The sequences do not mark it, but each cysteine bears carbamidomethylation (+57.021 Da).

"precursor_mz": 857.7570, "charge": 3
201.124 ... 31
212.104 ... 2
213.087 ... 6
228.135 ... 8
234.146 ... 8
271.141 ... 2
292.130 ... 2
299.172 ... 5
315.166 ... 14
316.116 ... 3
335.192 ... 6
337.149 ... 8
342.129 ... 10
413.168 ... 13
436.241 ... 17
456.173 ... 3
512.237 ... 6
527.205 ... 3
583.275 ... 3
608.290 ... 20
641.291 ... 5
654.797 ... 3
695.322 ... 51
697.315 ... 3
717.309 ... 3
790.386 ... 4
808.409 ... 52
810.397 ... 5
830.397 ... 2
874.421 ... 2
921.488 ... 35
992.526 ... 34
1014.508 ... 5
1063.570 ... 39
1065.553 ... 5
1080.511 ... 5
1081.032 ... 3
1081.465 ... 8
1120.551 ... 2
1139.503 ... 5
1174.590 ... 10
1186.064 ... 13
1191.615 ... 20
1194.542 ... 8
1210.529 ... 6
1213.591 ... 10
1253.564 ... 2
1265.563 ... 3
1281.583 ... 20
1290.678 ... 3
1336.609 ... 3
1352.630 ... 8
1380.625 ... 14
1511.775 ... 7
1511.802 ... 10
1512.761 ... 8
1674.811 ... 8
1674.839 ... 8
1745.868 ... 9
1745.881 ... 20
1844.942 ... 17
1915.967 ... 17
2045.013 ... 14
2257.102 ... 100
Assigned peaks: no ion series assigned
Matches: no reliable match

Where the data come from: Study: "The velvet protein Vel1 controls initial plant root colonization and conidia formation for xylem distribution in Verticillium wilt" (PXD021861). The sample is from Verticillium dahliae JR2. Protease used: trypsin. The mass spectrometer used for acquisition was Q Exactive HF. Multiply charged fragments may be listed at their singly charged m/z, since the data were charge-deconvoluted.